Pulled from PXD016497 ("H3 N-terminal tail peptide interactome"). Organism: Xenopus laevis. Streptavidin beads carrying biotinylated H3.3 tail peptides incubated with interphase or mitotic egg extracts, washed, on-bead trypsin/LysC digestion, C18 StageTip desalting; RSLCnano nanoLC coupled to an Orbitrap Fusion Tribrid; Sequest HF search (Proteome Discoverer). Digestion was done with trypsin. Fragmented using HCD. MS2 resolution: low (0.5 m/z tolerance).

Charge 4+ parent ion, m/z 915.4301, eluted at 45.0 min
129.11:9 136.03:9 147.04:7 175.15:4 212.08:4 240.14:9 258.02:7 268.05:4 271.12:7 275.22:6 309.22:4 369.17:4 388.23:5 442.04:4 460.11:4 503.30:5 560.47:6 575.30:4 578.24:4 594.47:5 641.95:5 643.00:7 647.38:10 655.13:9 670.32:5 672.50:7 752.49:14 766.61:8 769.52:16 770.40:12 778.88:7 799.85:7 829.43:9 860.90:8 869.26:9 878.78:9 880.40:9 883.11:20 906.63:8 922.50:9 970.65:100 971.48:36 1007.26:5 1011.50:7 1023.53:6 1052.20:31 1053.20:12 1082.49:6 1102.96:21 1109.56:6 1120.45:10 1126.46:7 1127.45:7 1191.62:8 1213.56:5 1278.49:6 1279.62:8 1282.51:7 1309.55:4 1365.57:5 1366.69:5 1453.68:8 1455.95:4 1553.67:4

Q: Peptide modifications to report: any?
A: No modification to report.

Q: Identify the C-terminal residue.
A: Residue: lysine (K).

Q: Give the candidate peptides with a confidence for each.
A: EQFQHVELDSNQTYPSTTTSSSASSTNIDDLKK [very strong]

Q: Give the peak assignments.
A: 129.11 (y1-H2O); 136.03 (imm. Y); 147.04 (y1); 240.14 (b2-H2O); 258.02 (b2); 275.22 (y2); 503.30 (y4); 647.38 (y19^3); 670.32 (b5); 752.49 (b6-NH3); 769.52 (b6); 778.88 (b13^2); 878.78 (y17^2); 880.40 (b7-H2O); 970.65 (y19^2); 1011.50 (b8); 1052.20 (y20^2); 1102.96 (y21^2); 1109.56 (b9-NH3); 1120.45 (y10); 1126.46 (b9); 1191.62 (y11); 1213.56 (b10); 1278.49 (y12); 1309.55 (b11-H2O); 1365.57 (y13); 1366.69 (y13 M+1); 1553.67 (y15)

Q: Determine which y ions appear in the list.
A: y1, y2, y4, y10, y11, y12, y13, y15, y17, y19, y20 and y21.

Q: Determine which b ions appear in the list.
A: b2, b5, b6, b8, b9, b10 and b13.

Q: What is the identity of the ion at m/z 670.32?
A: m/z 670.32, ion b5, the first 5 residues (EQFQH), charge 1+.

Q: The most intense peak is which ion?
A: It is y19^2 at m/z 970.65: the last 19 residues (PSTTTSSSASSTNIDDLKK), charge 2+.